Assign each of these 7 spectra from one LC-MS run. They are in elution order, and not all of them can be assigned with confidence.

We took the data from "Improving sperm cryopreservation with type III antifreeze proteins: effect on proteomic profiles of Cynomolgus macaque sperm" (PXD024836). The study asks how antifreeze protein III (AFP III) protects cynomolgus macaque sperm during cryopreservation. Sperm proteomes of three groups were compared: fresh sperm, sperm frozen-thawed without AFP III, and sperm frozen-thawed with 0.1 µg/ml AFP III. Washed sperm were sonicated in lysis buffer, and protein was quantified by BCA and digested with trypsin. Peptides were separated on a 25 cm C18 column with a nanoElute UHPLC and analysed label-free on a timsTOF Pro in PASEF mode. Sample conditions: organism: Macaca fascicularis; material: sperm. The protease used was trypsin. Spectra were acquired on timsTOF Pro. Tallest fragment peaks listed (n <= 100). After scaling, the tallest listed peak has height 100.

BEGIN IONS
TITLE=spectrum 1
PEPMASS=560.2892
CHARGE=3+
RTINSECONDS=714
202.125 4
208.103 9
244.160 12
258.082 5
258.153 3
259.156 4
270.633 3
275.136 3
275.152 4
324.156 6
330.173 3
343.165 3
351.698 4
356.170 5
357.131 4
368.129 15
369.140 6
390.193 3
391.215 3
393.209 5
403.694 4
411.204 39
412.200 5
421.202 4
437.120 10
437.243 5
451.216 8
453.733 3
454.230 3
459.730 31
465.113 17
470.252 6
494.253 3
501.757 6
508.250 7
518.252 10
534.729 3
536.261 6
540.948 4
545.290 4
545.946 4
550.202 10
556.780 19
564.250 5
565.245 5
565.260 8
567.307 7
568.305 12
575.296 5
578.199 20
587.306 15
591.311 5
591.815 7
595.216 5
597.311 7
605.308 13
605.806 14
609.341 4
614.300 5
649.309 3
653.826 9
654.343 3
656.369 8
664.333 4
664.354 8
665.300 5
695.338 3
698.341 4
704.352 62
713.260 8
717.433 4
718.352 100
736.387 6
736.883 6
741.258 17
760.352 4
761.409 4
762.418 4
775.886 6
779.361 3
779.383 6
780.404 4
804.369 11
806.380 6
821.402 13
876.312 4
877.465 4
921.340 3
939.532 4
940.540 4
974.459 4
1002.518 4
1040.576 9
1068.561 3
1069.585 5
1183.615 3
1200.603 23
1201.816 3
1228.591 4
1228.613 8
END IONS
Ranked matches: no confident match
Measured neutral mass: 1677.846 Da

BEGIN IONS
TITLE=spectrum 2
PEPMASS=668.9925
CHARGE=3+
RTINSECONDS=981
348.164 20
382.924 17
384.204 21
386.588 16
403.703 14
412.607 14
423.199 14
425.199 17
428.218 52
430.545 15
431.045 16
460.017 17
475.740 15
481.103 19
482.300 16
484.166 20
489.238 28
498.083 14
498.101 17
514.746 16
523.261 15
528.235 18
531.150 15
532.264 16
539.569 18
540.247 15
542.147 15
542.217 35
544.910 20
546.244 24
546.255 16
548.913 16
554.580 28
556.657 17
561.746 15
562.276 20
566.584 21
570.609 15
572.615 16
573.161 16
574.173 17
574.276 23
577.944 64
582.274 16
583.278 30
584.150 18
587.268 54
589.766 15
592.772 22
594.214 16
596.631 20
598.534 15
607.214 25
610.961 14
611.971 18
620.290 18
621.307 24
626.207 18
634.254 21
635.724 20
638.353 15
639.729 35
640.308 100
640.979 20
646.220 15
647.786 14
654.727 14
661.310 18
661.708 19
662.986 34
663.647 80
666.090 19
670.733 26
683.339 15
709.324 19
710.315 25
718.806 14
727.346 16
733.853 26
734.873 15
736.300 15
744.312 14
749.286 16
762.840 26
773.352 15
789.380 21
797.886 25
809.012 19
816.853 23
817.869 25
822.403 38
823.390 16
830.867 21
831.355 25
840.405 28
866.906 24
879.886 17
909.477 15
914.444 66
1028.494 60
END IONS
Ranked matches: {"SSVHQTSLHNSDTEHVVK": 0.99}
Calculated mass: 2003.9661 Da | Measured neutral mass: 2003.956 Da
Fragment matches: 482.300 [y4]; 914.444 [y8]; 1028.494 [y9]; 514.746 [y9²⁺]; 583.278 [y10²⁺]; 683.339 [y12²⁺]; 733.853 [y13²⁺]; 797.886 [y14²⁺]; 577.944 [y15³⁺]; 640.308 [b6]; 727.346 [b7]; 840.405 [b8]; 489.238 [b9²⁺]; 546.255 [b10²⁺]; 589.766 [b11²⁺]; 830.867 [b15²⁺]; 574.276 [y10-H2O²⁺]; 789.380 [y14-NH3²⁺]; 709.324 [b7-H2O]; 710.315 [b7-NH3]; 822.403 [b8-H2O]; 823.390 [b8-NH3]; 662.986 [parent-H2O³⁺]

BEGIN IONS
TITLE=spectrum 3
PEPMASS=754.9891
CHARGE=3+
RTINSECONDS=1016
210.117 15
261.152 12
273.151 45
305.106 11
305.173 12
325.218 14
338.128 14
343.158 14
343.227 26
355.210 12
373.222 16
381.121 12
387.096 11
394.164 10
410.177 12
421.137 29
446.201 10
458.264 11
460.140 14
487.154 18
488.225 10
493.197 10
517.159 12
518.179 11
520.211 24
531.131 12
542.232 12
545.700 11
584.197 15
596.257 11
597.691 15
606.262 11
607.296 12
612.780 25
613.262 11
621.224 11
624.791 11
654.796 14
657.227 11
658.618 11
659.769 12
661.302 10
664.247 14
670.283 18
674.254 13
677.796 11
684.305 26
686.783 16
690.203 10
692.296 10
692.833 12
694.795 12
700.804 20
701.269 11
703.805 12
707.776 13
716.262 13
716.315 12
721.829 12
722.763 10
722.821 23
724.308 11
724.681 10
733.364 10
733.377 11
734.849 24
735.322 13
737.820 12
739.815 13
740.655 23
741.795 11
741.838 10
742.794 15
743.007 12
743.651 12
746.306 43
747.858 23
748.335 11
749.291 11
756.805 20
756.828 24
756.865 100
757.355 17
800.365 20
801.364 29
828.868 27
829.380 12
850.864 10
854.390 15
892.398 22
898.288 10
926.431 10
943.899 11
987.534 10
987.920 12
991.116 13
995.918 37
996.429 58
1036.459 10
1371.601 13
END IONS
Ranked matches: {"TK[+43.0058]SC[+57.0215]SGVEFSTSGHAYTDTGK": 0.40, "something else": 0.60}
Measured neutral mass: 2261.945 Da
Fragment matches: 684.305 [y6]; 1036.459 [y10]; 612.780 [y12²⁺]; 800.365 [y15²⁺]; 828.868 [y16²⁺]; 995.918 [y19²⁺]; 273.151 [b2]; 520.211 [b4]; 892.398 [b8]; 1371.601 [b13]; 741.838 [y14-H2O²⁺]; 943.899 [y18-NH3²⁺]; 343.158 [b3-NH3]; 746.306 [b7-NH3]; 677.796 [b13-NH3²⁺]

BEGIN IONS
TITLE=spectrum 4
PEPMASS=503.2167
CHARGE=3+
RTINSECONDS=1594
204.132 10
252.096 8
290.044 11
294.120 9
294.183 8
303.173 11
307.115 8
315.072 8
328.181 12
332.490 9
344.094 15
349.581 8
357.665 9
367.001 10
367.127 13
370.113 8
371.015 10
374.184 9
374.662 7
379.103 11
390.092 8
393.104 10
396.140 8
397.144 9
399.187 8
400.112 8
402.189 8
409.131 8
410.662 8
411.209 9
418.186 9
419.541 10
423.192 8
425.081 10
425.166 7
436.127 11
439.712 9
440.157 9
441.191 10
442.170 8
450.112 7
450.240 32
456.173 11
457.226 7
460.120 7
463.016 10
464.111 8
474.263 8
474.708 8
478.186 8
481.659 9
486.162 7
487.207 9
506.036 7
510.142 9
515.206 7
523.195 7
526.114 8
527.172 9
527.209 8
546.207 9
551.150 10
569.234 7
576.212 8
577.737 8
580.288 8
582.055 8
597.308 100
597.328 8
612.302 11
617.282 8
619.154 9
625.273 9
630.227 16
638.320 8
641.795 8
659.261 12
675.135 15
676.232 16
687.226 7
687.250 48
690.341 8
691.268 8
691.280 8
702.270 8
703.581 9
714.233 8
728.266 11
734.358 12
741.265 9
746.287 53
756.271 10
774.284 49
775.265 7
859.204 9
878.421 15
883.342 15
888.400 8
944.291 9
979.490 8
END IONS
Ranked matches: {"QPFC[+57.0215]D[-18.0106]GSHFFQR": 0.85, "something else": 0.15}
Calculated mass: 1506.6463 Da | Measured neutral mass: 1506.628 Da
Fragment matches: 303.173 [y2]; 450.240 [y3]; 597.308 [y4]; 734.358 [y5]; 411.209 [y6²⁺]; 878.421 [y7]; 439.712 [y7²⁺]; 630.227 [b5]; 687.250 [b6]; 774.284 [b7]; 456.173 [b8²⁺]; 580.288 [y4-NH3]; 515.206 [b4-H2O]; 756.271 [b7-H2O]; 746.287 [a7]; 315.072 [int(C[+57.0215]D[-18.0106]G)]

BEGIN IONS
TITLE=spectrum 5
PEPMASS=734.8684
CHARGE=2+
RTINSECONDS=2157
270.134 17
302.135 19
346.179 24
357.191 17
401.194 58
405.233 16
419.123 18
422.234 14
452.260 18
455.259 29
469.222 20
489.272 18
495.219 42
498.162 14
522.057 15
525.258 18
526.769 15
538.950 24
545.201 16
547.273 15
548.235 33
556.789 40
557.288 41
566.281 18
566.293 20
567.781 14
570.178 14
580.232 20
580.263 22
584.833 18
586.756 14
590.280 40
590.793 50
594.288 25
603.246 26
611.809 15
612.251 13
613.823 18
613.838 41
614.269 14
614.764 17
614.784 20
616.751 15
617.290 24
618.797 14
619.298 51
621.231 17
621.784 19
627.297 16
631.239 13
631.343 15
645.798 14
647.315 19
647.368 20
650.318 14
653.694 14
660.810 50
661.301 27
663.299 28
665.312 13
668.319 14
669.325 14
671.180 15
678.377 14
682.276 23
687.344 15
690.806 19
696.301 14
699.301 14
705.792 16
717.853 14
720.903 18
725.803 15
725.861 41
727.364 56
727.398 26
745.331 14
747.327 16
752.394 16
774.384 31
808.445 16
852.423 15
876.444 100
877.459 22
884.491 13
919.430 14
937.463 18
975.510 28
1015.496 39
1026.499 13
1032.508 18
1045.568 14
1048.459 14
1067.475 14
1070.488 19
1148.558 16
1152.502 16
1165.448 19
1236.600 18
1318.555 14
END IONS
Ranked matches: {"ALSDHHIYLEGTL": 0.30, "something else": 0.70}
Measured neutral mass: 1467.722 Da
Fragment matches: 808.445 [y7]; 661.301 [b6]; 774.384 [b7]; 937.463 [b8]; 469.222 [b8²⁺]; 590.280 [b10²⁺]; 1236.600 [b11]; 618.797 [b11²⁺]; 669.325 [b12²⁺]; 401.194 [y4-H2O]; 919.430 [b8-H2O]; 1032.508 [b9-H2O]; 725.861 [parent-H2O²⁺]

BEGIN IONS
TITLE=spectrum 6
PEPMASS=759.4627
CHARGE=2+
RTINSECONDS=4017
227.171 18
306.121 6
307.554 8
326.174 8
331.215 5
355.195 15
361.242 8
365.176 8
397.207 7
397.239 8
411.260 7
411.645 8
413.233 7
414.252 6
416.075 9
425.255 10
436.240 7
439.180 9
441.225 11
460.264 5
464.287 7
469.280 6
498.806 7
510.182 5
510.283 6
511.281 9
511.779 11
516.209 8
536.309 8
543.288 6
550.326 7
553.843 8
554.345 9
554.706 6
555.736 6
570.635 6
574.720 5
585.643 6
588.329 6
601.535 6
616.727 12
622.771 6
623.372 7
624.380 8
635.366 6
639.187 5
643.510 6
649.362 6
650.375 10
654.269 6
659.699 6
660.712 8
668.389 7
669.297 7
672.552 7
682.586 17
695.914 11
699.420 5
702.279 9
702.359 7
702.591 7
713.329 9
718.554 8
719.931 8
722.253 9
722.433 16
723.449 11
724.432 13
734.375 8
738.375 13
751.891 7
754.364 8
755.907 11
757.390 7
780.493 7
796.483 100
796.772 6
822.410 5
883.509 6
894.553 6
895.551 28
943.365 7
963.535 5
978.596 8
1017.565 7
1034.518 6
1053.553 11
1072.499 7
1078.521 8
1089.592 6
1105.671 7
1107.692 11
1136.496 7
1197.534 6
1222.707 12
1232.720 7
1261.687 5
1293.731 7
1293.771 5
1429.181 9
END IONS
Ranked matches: {"LLADPLVPPQLTIK": 0.80, "something else": 0.20}
Measured neutral mass: 1516.911 Da
Fragment matches: 361.242 [y3]; 699.420 [y6]; 796.483 [y7]; 895.551 [y8]; 1105.671 [y10]; 227.171 [b2]; 413.233 [b4]; 510.283 [b5]; 623.372 [b6]; 722.433 [b7]

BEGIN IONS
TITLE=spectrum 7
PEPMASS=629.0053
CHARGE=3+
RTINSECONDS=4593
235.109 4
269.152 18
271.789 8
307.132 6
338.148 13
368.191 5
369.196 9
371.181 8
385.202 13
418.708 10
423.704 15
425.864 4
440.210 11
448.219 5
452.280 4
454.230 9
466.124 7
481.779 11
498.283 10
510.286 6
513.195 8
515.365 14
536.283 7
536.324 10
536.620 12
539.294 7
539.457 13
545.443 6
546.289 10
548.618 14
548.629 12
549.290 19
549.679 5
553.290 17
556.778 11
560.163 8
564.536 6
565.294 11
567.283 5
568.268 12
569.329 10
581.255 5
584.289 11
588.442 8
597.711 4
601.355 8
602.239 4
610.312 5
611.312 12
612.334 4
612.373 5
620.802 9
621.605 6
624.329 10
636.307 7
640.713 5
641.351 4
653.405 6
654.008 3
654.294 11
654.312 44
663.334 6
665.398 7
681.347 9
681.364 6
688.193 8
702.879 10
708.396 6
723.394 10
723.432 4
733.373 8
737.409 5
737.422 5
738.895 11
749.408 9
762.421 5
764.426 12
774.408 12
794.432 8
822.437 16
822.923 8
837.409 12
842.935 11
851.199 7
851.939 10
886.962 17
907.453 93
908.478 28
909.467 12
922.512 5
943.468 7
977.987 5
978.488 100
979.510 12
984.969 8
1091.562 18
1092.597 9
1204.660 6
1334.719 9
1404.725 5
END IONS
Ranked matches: {"LAGPAAAELLAAT[-18.0106]VSTGFSR": 0.40, "something else": 0.60}
Measured neutral mass: 1883.994 Da
Fragment matches: 567.283 [y5]; 654.312 [y6]; 418.708 [y8²⁺]; 907.453 [y9]; 454.230 [y9²⁺]; 978.488 [y10]; 1091.562 [y11]; 546.289 [y11²⁺]; 1204.660 [y12]; 1404.725 [y14]; 702.879 [y14²⁺]; 822.437 [y17²⁺]; 681.347 [b8]; 794.432 [b9]; 448.219 [y4-H2O]; 636.307 [y6-H2O]; 368.191 [y7-H2O²⁺]; 663.334 [b8-H2O]; 385.202 [int(AAEL)]; 440.210 [int(PAAAE)]; 553.290 [int(PAAAEL)]